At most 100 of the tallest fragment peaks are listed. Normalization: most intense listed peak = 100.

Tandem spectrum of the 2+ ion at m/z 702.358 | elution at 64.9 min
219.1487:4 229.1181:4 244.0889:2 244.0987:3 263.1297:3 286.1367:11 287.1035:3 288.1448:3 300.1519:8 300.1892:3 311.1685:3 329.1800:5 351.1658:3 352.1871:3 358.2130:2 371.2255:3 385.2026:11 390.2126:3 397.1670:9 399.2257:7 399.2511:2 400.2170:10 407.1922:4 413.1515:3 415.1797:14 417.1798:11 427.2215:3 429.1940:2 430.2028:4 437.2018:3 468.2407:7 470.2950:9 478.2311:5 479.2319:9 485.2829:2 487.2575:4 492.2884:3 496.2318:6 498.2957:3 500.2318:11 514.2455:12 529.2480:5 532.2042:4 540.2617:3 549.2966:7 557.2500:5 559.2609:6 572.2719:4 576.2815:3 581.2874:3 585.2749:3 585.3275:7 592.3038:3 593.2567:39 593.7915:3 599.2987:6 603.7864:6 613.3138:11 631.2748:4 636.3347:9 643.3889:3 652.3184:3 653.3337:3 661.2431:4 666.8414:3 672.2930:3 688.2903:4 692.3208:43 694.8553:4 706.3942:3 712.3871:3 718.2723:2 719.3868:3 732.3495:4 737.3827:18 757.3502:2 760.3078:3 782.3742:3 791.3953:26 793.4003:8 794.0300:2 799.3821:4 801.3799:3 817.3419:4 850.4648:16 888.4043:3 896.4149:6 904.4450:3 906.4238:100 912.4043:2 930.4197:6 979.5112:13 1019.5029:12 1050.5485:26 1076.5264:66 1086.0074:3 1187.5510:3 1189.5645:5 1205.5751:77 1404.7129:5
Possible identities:
1) VVEGIDVVDAMEK (99%)
Mods: none
Matched intensity: 56%
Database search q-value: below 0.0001
Order not fixed by the main ion series: M11-K13
Labelled peaks: 229.1181: int VE, 286.1367: int VEG, 300.1519: int EGI, 300.1892: a3, 385.2026: b4, 407.1922: y3, 415.1797: int EGID, 417.1798: int VDAM, 429.1940: int DVVD, 470.2950: a5, 478.2311: y4, 498.2957: b5, 593.2567: y5, 613.3138: b6, 692.3208: y6, 712.3871: b7, 791.3953: y7, 888.4043: y8-H2O, 906.4238: y8, 979.5112: b10-H2O, 1019.5029: y9, 1076.5264: y10, 1187.5510: y11-H2O, 1205.5751: y11

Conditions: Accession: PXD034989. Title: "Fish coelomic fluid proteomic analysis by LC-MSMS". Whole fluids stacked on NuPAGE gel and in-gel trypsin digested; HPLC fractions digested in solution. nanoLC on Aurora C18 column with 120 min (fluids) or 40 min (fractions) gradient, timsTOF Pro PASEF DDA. The protein sample was treated with trypsin for digestion. The mass spectrometer used for acquisition was timsTOF Pro.